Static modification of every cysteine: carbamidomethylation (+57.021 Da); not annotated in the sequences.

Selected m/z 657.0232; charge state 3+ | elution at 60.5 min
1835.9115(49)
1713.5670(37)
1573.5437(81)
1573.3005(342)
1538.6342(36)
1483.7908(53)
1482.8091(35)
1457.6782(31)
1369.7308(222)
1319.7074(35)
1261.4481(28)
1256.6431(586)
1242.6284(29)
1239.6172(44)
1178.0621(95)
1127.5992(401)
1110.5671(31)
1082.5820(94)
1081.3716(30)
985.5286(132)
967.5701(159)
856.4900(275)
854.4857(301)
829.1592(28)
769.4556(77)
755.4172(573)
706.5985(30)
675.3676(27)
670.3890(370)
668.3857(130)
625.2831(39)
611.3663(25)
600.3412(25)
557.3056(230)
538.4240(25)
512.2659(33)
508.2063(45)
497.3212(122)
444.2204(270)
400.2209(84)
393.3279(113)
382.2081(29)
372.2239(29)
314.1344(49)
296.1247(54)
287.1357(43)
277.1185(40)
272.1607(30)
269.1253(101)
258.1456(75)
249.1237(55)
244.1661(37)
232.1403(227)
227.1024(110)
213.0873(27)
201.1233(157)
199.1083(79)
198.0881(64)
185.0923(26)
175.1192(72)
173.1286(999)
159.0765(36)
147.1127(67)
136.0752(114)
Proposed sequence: TVGASALLECLVSGNPRPK
Conf.: 0.95
Mods: only the fixed ones; Explained intensity: 53%; Source protein: Hemicentin-1 (A0A5K4FDL1); Location: 1946-1964; Organism: Schistosoma mansoni; Order not shown by the fragments: T1-V2, A4-A6, P16-R17
Annotation:
- y1, 147.1127
- y2, 244.1661
- y4, 497.3212
- y5, 611.3663
- y6, 668.3857
- y7, 755.4172
- y8, 854.4857
- y9, 967.5701
- y10, 1127.5992
- y11, 1256.6431
- y12, 1369.7308
- y13, 1482.8091
- b2, 201.1233
- b3, 258.1456
- b7, 600.3412
- y10-NH3, 1110.5671
- y11-NH3, 1239.6172
- a2, 173.1286
- internal-AS, 159.0765
- internal-GNP, 269.1253
- internal-SAL, 272.1607
- internal-GASA, 287.1357

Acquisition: Sampled organism(s): Schistosoma mansoni. Sample details: material: esophageal fragment; time: adult, 45 days after mouse infection. Digestion: trypsin.